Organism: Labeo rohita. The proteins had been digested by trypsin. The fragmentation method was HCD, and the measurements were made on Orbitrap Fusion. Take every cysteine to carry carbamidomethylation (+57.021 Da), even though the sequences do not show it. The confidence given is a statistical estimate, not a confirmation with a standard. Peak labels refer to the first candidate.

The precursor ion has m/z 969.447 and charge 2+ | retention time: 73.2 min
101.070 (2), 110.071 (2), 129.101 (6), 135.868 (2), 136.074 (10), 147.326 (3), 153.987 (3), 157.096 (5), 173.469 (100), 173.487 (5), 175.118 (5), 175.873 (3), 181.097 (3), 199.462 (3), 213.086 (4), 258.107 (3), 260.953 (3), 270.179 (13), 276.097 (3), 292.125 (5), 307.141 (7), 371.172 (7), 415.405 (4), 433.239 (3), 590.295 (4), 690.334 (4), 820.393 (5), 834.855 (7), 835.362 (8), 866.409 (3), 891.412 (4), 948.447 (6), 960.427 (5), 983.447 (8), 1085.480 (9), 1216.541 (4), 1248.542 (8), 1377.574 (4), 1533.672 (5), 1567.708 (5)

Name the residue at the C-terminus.
K, that is, lysine.

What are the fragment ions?
y2 at 307.141; y9 at 1085.480; y10 at 1248.542; y11 at 1377.574; y13++ at 834.855; b1 at 157.096; b2 at 270.179; b3 at 433.239; b5 at 690.334; a1 at 129.101; precursor-H2O++ at 960.427; imm. Q at 101.070; imm. Y at 136.074; y13++ isotope at 835.362

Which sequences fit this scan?
[+43.0058]-LIYQEYETGKEAYCK
Chance of being right: 85%